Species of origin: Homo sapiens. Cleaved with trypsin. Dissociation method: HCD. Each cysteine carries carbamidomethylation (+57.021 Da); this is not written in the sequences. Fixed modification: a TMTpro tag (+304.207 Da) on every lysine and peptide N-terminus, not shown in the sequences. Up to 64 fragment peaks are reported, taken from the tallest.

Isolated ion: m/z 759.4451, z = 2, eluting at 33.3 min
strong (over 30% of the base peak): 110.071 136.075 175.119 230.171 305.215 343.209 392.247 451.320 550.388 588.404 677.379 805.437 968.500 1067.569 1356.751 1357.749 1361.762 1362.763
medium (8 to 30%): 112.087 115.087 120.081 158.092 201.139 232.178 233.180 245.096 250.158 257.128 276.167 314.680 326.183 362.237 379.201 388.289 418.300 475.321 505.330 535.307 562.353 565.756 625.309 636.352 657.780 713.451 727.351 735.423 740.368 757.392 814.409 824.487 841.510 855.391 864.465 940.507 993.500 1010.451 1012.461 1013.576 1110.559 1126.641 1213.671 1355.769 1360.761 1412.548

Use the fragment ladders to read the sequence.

The precursor sits at m/z 759.4451 with charge 2+, so the neutral mass is 1516.876 Da.

Series: y; read from: C-terminus; start: water plus a proton (19.018):
y1 451.320: +432.302 = K(+304.21)
y2 550.388: +99.068 = V
y3 713.451: +163.063 = Y
y4 841.510: +128.059 = Q
y? 1126.641: +285.131 = maybe E + R, or V + W; order not shown
The whole peptide (MH+) lies 391.24 above the last y ion, matching S with the terminal +304.21

b ladder, read from the N-terminal end, beginning with a proton (1.007):
b1 392.247: +391.240 = S with the terminal +304.21
b2 505.330: +113.083 = L/I
b3 562.353: +57.023 = G
b4 677.379: +115.026 = D
b5 805.437: +128.058 = Q
b6 968.500: +163.063 = Y
b7 1067.569: +99.069 = V
Spacing between the final b ion and MH+ minus water: 432.30 = K(+304.21)

The peptide assignment is SLGDQYVK, for which the calculated mass is 1516.875 Da. The steps do not tell L from I, so the letters chosen there are not shown by the ladders.

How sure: 99%
Annotated peaks: 451.32 is y1, 677.38 is b4, 968.50 is b6, 136.08 is imm(Y), 805.44 is b5, 392.25 is b1, 1067.57 is b7, 305.22 is tag ion, 550.39 is y2, 841.51 is y4, 713.45 is y3, 505.33 is b2, 940.51 is a6, 824.49 is y4-17, 562.35 is b3, 1126.64 is y7